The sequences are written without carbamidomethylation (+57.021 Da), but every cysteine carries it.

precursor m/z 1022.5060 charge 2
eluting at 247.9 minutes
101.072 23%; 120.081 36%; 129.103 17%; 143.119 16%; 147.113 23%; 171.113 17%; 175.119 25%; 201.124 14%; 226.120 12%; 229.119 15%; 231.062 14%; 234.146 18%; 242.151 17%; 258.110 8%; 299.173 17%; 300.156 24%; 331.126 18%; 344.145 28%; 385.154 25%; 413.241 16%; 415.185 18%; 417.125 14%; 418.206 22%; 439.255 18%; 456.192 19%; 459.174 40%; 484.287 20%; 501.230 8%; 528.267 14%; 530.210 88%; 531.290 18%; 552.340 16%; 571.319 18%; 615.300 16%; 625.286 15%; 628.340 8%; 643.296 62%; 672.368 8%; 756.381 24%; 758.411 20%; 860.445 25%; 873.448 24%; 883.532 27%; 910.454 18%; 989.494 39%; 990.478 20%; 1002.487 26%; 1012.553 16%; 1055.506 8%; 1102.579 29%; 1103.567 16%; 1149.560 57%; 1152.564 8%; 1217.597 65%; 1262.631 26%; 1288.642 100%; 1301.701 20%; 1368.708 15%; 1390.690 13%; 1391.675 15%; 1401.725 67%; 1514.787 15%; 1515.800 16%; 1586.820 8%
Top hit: DDLDALLADLESTTSHISK
Match confidence: 0.90
Runners-up: n/a
Mods: none
Molecular formula: C86H142N22O35
Precursor mass error: -1.6 ppm
Cleavages seen: 15 of 18
From protein: Paxillin (PXN, P49023)
Residues: 2-20
Order not shown by the fragments: S12-T13, H16-I17
Annotation: 147.113: y(1); 234.146: y(2); 484.287: y(4); 571.319: y(5); 672.368: y(6); 860.445: y(8); 989.494: y(9); 1102.579: y(10); 1217.597: y(11); 1288.642: y(12); 1401.725: y(13); 231.062: b(2); 344.145: b(3); 459.174: b(4); 530.210: b(5); 643.296: b(6); 756.381: b(7); 129.103: y(1)-H2O; 625.286: b(6)-H2O; 615.300: a(6); 201.124: IS internal; 229.119: DL internal; 300.156: LDA internal; 413.241: LDAL internal; 415.185: DLDA internal

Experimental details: Sample origin: Homo sapiens. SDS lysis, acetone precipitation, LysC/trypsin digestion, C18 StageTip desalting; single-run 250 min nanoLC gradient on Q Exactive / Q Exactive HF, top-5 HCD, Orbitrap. Conditions of this sample: material: cell line; clinical group: cervical cancer; strain: ME180C13. Proteolysis was carried out with trypsin. Fragmentation method: HCD.